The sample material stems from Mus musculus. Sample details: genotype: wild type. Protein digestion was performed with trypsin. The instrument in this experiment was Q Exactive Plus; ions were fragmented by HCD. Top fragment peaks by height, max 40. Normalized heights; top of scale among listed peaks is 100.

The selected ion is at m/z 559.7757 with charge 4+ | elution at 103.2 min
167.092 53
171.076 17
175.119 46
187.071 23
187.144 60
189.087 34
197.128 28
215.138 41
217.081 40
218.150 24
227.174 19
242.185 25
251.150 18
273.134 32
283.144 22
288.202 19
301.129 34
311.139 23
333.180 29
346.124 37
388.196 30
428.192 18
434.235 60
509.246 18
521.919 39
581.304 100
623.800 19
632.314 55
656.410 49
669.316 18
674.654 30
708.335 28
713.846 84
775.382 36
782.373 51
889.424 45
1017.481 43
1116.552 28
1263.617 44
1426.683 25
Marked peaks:
| m/z | ion |
|---|---|
| 175.119 | y1 |
| 434.235 | y4 |
| 581.304 | y5 |
| 775.382 | y6 |
| 388.196 | y6^2 |
| 889.424 | y7 |
| 1017.481 | y8 |
| 509.246 | y8^2 |
| 1116.552 | y9 |
| 1263.617 | y10 |
| 632.314 | y10^2 |
| 1426.683 | y11 |
| 713.846 | y11^2 |
| 782.373 | y12^2 |
| 521.919 | y12^3 |
| 674.654 | y16^3 |
| 708.335 | y17^3 |
| 215.138 | b2 |
| 623.800 | y10-NH3^2 |
| 197.128 | b2-H2O |
| 187.144 | a2 |
| 171.076 | internal TS-H2O |
| 189.087 | internal TS |
| 217.081 | internal SE |
| 251.150 | internal LH |
| 273.134 | internal HY-CO |
| 283.144 | internal YF-CO |
| 301.129 | internal HY |
| 311.139 | internal YF |
| 346.124 | internal SEE |
Peptide: ITSEELHYFVQNH[Carbamidomethyl]FTSAR
Posterior probability: 0.90
Calculated monoisotopic mass: 2235.0709 Da | Cleavages seen: 12 of 17 | Taxon: Mus musculus | Neutral mass: 2235.074 Da | Order not shown by the fragments: S3-L6, T15-A17